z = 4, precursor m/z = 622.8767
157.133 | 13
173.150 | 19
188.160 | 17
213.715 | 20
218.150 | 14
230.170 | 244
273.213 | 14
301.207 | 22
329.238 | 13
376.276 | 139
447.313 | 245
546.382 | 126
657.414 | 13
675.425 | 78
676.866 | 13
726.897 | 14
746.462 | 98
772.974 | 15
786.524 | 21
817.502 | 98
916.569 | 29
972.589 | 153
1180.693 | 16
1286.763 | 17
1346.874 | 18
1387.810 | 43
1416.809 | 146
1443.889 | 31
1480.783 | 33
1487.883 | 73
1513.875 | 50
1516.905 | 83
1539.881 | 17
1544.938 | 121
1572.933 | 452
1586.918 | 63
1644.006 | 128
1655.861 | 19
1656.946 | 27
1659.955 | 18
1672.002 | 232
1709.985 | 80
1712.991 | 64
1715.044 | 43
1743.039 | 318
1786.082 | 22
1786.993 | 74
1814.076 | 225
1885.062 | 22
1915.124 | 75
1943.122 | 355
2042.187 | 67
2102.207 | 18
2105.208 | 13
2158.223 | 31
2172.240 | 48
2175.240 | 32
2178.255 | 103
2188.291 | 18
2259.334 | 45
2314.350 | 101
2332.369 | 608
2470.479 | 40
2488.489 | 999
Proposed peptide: (+229.16)-AQK(+229.16)ADK(+229.16)NEVAAEVAK(+229.16)
Conf.: 0.99
Mods: a TMT 6/10/11-plex tag on the N-terminus, a TMT 6/10/11-plex tag on K3, a TMT 6/10/11-plex tag on K6 and a TMT 6/10/11-plex tag on K15; Molecular formula: C98[13C]16H194N24[15N]4O32; Explained intensity: 69%; Bond coverage: 11 of 14; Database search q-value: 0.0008; Source protein: Methionine--tRNA ligase, cytoplasmic (MARS1, P56192); Protein's organism: Homo sapiens; Residues whose order the peaks leave open: Q2-K3, A4-D5, K6-N7
Peak annotations: 376.28 -> y1; 447.31 -> y2; 546.38 -> y3; 675.43 -> y4; 746.46 -> y5; 817.50 -> y6; 916.57 -> y7; 1516.91 -> y10; 2188.29 -> y14; 301.21 -> b1; 786.52 -> b3; 972.59 -> b5; 1443.89 -> b7; 1572.93 -> b8; 1672.00 -> b9; 1743.04 -> b10; 1814.08 -> b11; 1943.12 -> b12; 2042.19 -> b13; 657.41 -> y4-H2O; 273.21 -> a1; 1544.94 -> a8; 1644.01 -> a9; 1715.04 -> a10; 1786.08 -> a11; 1915.12 -> a12; 2488.49 -> prec; 230.17 -> cleaved tag

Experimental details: The sample was taken from Homo sapiens. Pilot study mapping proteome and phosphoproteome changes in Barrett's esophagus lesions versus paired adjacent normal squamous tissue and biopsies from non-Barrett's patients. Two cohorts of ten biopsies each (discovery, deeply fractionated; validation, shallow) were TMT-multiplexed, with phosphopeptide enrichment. Sample details: material: esophageal biopsy; multiplexed: Barrett's esophagus, paired adjacent normal and non-Barrett's control biopsies. The proteins underwent trypsin digestion. MS instrument: Q Exactive HF-X. Fragments with a clear isotope pattern were recalculated as singly charged ions.